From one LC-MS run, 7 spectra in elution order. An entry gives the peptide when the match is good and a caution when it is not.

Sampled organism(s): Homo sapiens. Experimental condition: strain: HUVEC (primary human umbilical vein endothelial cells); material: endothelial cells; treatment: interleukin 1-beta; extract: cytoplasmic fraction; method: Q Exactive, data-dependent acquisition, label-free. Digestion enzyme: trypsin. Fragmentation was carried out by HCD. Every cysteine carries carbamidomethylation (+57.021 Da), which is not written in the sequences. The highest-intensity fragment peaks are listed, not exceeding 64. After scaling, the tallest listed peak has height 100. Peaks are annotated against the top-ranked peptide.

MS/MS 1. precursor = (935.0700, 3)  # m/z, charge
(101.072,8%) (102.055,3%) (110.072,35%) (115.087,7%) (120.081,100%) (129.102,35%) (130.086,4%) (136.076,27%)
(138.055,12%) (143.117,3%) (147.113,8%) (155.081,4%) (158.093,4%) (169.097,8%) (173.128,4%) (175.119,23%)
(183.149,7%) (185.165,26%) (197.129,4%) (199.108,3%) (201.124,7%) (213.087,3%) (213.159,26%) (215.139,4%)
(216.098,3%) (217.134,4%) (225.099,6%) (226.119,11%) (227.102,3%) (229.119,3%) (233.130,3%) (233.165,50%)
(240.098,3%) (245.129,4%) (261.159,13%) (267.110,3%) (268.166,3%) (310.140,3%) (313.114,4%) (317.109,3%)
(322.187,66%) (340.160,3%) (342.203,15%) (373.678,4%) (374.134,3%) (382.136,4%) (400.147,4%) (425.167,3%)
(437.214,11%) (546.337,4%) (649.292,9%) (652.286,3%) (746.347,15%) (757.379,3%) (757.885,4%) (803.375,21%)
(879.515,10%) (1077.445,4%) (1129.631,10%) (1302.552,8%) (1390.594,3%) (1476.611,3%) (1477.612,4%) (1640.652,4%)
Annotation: 101.072 (immonium Q); 110.072 (immonium H); 120.081 (immonium F); 136.076 (immonium Y); 155.081 (int. GP); 158.093 (y1-17); 175.119 (y1); 213.087 (int. PD); 216.098 (int. QS); 225.099 (int. SH); 226.119 (int. PQ); 233.165 (a2); 261.159 (b2); 310.140 (int. PPD); 317.109 (int. SGGD); 322.187 (y2); 340.160 (int. PQN); 373.678 (y6^2); 425.167 (int. PPDD); 437.214 (y3); 649.292 (y5); 746.347 (y6); 803.375 (y7); 1077.445 (y9); 1302.552 (y11); 1476.611 (y13); 1477.612 (y13 13C)
ID: IFSGGDQSFSHYSSPQNCGPPDDFR with an M+1 precursor - good
From protein: Probable E3 ubiquitin-protein ligase HERC4 (HERC4, Q5GLZ8) | Position in protein: 367-391

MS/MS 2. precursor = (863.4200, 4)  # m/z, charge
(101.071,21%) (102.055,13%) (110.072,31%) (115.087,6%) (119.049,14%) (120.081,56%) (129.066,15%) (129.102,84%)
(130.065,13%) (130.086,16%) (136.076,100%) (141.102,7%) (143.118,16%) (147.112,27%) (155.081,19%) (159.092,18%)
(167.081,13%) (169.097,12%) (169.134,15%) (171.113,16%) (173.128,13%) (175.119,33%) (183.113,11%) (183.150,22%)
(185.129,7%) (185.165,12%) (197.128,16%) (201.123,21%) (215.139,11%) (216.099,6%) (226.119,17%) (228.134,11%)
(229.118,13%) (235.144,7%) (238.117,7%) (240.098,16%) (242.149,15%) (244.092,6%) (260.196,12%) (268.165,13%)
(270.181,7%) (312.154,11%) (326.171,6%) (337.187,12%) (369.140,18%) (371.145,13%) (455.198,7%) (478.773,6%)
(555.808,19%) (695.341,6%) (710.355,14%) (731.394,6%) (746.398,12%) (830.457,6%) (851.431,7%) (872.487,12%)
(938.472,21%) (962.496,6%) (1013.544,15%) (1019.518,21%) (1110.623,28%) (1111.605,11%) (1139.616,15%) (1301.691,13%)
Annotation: 101.071 (immonium Q); 120.081 (immonium F); 129.102 (y1-18); 130.086 (y1-17); 136.076 (immonium Y); 147.112 (y1); 159.092 (immonium W); 260.196 (y2); 268.165 (int. GPI); 326.171 (int. PID); 478.773 (y9^2); 555.808 (y11^2); 695.341 (b11^2); 710.355 (b6); 746.398 (y7); 1013.544 (y10); 1110.623 (y11)
ID: KYVGFDSWDKYQM(ox)GDQNVYPGPIDNSGLLK - good
Precursor mass error: +7.8 ppm | From protein: Ubiquitin carboxyl-terminal hydrolase 15 (USP15, Q9Y4E8) | Position in protein: 43-72

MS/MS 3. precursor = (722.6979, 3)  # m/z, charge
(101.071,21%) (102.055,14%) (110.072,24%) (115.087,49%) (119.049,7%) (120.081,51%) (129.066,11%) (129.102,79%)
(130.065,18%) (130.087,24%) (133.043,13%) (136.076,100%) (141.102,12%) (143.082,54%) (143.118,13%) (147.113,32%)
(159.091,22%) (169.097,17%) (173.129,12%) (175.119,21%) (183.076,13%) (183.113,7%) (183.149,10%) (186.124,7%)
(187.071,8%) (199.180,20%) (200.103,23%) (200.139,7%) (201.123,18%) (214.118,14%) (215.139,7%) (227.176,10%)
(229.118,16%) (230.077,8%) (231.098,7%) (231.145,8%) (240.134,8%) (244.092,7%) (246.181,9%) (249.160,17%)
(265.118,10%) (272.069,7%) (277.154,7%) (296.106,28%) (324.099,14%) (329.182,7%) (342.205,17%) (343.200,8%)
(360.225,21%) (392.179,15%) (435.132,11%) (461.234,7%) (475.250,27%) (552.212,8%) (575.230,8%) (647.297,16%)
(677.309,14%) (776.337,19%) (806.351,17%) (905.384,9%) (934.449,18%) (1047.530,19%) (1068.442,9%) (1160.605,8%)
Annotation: 101.071 (immonium Q); 102.055 (immonium E); 115.087 (a2); 129.102 (y1-18); 130.087 (y1-17); 133.043 (immonium C(cam)); 136.076 (immonium Y); 143.082 (b2); 147.113 (y1); 186.124 (a3); 214.118 (b3); 246.181 (y2); 342.205 (int. IDL); 343.200 (y3-17); 360.225 (y3); 392.179 (int. YID); 475.250 (y4); 552.212 (int. CYID); 677.309 (y6); 806.351 (y7); 934.449 (y8); 1047.530 (y9); 1160.605 (y10)
ID: AAAQCYIDLIIKESDN(deam)NVK - good
Precursor mass error: +2.0 ppm | From protein: Coatomer subunit beta (COPB1, P53618) | Position in protein: 280-298

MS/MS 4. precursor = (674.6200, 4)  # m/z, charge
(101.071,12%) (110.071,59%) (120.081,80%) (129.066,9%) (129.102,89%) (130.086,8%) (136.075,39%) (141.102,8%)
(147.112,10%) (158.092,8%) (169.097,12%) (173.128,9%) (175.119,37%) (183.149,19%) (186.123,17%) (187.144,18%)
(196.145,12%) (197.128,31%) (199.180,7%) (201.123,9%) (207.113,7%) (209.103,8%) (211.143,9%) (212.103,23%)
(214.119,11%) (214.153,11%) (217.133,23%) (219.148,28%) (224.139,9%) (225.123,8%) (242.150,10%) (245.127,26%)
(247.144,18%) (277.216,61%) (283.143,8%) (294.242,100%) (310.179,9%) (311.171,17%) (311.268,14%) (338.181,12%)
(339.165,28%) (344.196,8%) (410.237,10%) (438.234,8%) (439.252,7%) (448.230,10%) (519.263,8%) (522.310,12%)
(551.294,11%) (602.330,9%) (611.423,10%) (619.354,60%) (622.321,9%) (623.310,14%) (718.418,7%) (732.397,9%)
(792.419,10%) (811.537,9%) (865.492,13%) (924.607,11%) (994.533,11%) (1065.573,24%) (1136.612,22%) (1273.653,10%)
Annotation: 110.071 (immonium H); 120.081 (immonium F); 158.092 (y1-17); 175.119 (y1); 310.179 (y5^2); 311.171 (int. VPN); 344.196 (int. PFV); 410.237 (int. VPNV); 439.252 (b4-17); 448.230 (int. PNVH); 519.263 (int. PNVHA); 522.310 (y4); 602.330 (y5-17); 619.354 (y5); 718.418 (y6); 792.419 (y14^2); 865.492 (y7); 994.533 (y8); 1065.573 (y9); 1136.612 (y10); 1273.653 (y11)
ID: KLN(deam)VNAKPFVPNVHAAEFVPSFLR - fair / KLNVN(deam)AKPFVPNVHAAEFVPSFLR - speculative
These differ only in where the modification sits.
From protein: Eukaryotic peptide chain release factor GTP-binding subunit ERF3B (GSPT2, Q8IYD1) | Position in protein: 51-74

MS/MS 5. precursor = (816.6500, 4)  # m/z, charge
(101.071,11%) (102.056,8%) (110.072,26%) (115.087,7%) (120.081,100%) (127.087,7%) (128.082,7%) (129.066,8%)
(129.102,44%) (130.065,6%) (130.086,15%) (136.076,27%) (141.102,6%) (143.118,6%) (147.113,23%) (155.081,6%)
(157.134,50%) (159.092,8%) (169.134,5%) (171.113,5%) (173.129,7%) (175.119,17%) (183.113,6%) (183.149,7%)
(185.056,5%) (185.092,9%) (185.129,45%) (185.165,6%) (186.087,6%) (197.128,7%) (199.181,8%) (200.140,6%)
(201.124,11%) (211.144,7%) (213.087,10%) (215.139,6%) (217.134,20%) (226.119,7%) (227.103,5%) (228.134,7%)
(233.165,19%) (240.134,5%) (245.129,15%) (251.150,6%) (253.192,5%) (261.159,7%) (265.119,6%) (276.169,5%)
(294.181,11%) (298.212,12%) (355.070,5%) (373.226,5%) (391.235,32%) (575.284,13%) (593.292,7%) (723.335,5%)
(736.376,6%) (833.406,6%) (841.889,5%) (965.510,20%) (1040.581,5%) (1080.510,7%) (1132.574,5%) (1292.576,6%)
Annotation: 101.071 (immonium Q); 102.056 (immonium E); 110.072 (immonium H); 120.081 (immonium F); 129.102 (y1-18); 130.086 (y1-17); 147.113 (y1); 157.134 (a2); 185.092 (int. PD-28); 185.129 (b2); 213.087 (int. PD); 217.134 (int. PF-28); 233.165 (int. LF-28); 245.129 (int. PF); 251.150 (int. LH); 261.159 (int. LF); 276.169 (y2-18); 294.181 (y2); 298.212 (b3); 373.226 (y3-18); 391.235 (y3); 575.284 (y5-18); 593.292 (y5); 965.510 (y8)
ID: ALLFSNNTQELHPDPFQTEDPFKSDPFK with an M+1 precursor - good
From protein: Epidermal growth factor receptor substrate 15-like 1 (EPS15L1, Q9UBC2) | Position in protein: 605-632

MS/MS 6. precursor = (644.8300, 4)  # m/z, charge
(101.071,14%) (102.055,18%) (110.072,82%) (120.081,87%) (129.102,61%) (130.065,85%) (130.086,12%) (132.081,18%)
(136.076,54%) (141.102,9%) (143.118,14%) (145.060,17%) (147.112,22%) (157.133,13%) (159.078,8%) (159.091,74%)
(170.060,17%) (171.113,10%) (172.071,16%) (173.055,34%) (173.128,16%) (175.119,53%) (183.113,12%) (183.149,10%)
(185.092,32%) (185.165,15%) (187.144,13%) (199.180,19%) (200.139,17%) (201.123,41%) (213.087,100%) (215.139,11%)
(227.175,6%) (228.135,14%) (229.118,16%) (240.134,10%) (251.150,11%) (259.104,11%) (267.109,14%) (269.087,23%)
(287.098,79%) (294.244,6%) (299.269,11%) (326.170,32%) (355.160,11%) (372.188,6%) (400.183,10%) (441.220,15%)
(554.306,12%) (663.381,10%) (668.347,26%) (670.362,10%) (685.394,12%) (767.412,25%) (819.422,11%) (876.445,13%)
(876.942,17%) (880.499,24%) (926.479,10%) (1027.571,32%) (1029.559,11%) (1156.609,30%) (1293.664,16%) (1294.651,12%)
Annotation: 102.055 (immonium E); 110.072 (immonium H); 120.081 (immonium F); 145.060 (a2); 172.071 (int. GN); 173.055 (b2); 173.128 (int. SL-28); 175.119 (y1); 183.113 (int. SL-18); 185.092 (int. PD-28); 200.139 (int. NL-28); 201.123 (int. SL); 213.087 (int. PD); 228.135 (int. NL); 229.118 (int. DI); 251.150 (int. LH); 259.104 (a3); 267.109 (int. HE); 269.087 (b3-18); 287.098 (b3); 326.170 (int. LPD); 372.188 (a4); 400.183 (b4); 441.220 (y3); 554.306 (y4); 668.347 (y5); 767.412 (y6); 819.422 (y14^2); 876.445 (y15^2); 876.942 (y15^2 13C); 880.499 (y7); 1027.571 (y8); 1156.609 (y9); 1293.664 (y10)
ID: DGNLPDIVNSGSLHEFLVNLHER with an M+1 precursor - good
From protein: Cytochrome P450 20A1 (CYP20A1, Q6UW02) | Position in protein: 42-64

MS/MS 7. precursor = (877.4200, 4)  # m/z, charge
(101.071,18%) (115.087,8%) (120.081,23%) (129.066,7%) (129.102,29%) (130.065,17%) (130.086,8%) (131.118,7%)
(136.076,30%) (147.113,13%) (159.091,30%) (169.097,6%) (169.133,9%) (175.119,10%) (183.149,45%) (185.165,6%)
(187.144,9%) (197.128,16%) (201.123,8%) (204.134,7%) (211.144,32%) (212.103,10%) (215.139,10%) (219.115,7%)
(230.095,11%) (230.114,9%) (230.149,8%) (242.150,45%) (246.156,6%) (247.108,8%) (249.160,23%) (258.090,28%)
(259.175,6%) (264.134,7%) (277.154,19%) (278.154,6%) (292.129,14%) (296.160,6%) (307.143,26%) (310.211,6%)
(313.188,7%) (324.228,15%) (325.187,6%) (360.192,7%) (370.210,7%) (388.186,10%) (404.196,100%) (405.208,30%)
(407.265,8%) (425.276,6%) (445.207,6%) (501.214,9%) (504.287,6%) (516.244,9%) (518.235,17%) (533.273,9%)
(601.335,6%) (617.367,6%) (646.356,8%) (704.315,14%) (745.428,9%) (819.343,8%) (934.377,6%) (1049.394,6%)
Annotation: 101.071 (a2); 129.066 (b2); 129.102 (y1-18); 130.086 (y1-17); 136.076 (immonium Y); 147.113 (y1); 159.091 (immonium W); 169.133 (int. VP-28); 183.149 (int. PI-28); 187.144 (int. LT-28); 197.128 (int. VP); 211.144 (int. PI); 212.103 (int. NP); 215.139 (int. LT); 230.095 (int. PC-28); 230.114 (int. TQ); 230.149 (int. TK); 242.150 (b3); 249.160 (int. YL-28); 258.090 (int. PC); 264.134 (int. QY-28); 277.154 (int. YL); 292.129 (int. QY); 307.143 (y2); 310.211 (int. LVP); 313.188 (int. ALQ); 324.228 (int. PIL); 370.210 (b4); 404.196 (y3); 425.276 (int. PILT); 501.214 (y4-17); 516.244 (b5-17); 518.235 (y4); 533.273 (b5); 646.356 (b6); 704.315 (y5); 745.428 (b7); 819.343 (y6); 934.377 (y7); 1049.394 (y8)
ID: GALQYLVPILTQTLTKQDENDDDDDWNPCK with an M+1 precursor - good
From protein: Importin subunit beta-1 (KPNB1, Q14974) | Position in protein: 317-346